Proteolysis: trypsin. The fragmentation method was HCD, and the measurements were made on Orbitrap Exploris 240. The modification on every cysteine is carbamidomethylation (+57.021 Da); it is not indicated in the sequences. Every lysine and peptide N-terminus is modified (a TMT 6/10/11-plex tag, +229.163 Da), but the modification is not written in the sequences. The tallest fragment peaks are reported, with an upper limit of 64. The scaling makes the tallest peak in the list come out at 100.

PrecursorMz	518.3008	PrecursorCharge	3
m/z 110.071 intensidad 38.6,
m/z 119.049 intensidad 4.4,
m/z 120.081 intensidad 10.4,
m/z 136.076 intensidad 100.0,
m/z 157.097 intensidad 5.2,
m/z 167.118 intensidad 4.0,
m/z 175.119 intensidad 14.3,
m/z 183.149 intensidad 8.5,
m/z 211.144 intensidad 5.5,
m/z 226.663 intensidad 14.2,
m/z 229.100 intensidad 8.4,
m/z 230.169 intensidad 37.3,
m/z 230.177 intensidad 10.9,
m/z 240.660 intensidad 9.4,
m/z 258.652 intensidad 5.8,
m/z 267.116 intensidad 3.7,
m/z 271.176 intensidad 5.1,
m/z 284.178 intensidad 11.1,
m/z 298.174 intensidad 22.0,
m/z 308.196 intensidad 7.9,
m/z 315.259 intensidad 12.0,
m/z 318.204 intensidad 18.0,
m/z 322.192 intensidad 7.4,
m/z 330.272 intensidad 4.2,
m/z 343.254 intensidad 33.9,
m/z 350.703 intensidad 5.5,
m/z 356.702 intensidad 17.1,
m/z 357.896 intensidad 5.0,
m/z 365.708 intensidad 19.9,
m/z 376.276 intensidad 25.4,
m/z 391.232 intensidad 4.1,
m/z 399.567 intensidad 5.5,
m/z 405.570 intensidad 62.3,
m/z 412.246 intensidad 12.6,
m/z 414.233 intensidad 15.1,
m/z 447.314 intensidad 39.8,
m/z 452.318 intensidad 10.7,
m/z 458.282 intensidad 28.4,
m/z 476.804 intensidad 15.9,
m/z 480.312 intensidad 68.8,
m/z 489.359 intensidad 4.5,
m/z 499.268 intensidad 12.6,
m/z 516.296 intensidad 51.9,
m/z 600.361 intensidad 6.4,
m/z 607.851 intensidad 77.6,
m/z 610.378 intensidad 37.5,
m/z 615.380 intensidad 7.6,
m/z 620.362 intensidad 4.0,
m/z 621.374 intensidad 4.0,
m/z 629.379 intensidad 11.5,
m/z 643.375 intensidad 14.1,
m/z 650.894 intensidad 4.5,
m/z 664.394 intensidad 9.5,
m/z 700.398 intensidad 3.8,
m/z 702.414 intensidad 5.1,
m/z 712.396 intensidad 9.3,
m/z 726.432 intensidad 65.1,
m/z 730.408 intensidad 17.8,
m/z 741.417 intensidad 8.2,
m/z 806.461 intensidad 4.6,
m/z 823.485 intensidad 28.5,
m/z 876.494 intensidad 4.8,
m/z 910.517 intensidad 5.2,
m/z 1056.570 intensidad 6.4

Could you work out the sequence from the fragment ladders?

A precursor at m/z 518.3008 with charge 3+ means a neutral mass of 1551.881 Da.

For the y series, read from the C-terminus and start from water plus a proton (19.018):
y1 175.119: +156.101 = R
y? 516.296: +341.177 = a gap, not read here
y? 629.379: +113.083 = L/I
y? 726.432: +97.053 = P
y? 823.485: +97.053 = P
y? 910.517: +87.032 = S
Last y -> MH+ (whole peptide): 642.37 = a gap, not read here

We read the b series from the N-terminus, starting from a proton (1.007):
b1 343.254: +342.247 = L/I with the terminal +229.16
b2 480.312: +137.058 = H
b3 643.375: +163.063 = Y
b4 730.408: +87.033 = S

Putting the steps together: LHYSPPL<gap 341.177>R. This is not a full sequence. I and L are not distinguished.

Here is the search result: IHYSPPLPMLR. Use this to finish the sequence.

Gap 341.177 -> PML (341.177)
Peptide mass: 1551.880 Da (calculated).

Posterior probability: 0.99
Peaks accounted for: 110.071: immonium H, 136.076: immonium Y, 175.119: y1, 183.149: PL-28 internal, 211.144: PL internal, 229.100: PM internal, 230.169: whole tag, 240.660: b2^2+, 258.652: y4^2+, 271.176: y2-17, 308.196: PPL internal, 315.259: a1, 322.192: b3^2+, 343.254: b1, 356.702: b4-18^2+, 365.708: b4^2+, 412.246: y7^2+, 414.233: b5^2+, 452.318: a2, 480.312: b2, 499.268: y4-17, 516.296: y4, 615.380: a3, 629.379: y5, 643.375: b3, 702.414: a4, 712.396: b4-18, 726.432: y6, 730.408: b4, 806.461: y7-17, 823.485: y7, 910.517: y8